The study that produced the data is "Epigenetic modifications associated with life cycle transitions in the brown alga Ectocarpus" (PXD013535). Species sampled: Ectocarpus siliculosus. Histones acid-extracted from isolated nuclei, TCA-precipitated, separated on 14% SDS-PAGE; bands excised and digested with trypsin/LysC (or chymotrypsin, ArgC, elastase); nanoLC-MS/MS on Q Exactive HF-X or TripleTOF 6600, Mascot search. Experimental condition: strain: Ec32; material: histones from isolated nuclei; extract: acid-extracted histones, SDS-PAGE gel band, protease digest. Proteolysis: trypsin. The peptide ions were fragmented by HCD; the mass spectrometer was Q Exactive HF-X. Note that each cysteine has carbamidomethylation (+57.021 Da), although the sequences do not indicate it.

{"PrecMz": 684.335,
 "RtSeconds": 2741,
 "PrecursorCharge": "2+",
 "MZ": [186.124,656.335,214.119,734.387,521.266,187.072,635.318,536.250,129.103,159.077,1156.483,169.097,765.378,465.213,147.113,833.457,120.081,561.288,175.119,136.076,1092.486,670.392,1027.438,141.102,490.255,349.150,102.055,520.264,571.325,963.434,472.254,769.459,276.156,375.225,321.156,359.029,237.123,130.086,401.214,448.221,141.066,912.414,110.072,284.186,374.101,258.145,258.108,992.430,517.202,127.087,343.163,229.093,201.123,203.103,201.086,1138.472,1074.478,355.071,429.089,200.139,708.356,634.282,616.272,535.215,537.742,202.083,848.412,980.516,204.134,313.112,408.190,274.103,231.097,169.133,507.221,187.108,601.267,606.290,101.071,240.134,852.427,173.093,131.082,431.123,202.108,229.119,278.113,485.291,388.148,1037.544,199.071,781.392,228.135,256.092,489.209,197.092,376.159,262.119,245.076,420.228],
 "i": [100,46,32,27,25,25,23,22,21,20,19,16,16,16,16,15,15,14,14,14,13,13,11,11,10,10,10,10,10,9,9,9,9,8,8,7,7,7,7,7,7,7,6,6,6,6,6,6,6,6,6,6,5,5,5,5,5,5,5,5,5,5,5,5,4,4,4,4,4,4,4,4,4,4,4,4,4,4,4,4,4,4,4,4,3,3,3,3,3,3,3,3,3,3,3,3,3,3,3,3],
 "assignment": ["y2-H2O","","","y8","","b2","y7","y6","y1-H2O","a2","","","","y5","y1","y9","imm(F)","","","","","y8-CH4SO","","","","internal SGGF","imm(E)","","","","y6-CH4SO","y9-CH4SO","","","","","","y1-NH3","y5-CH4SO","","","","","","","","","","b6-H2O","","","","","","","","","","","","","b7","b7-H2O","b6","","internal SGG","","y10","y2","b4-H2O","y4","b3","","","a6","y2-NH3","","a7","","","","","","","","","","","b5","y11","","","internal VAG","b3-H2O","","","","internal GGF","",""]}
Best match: GESGGFVVVAGGM(ox)GK
Certainty: 0.99
Mods: oxidation on M13
Chemical formula: C58H94N16O20S
Monoisotopic mass: 1366.6551 Da
Intensity explained: 46%
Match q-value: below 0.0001
Protein's organism: Ectocarpus siliculosus
Observed mass: 1366.655 Da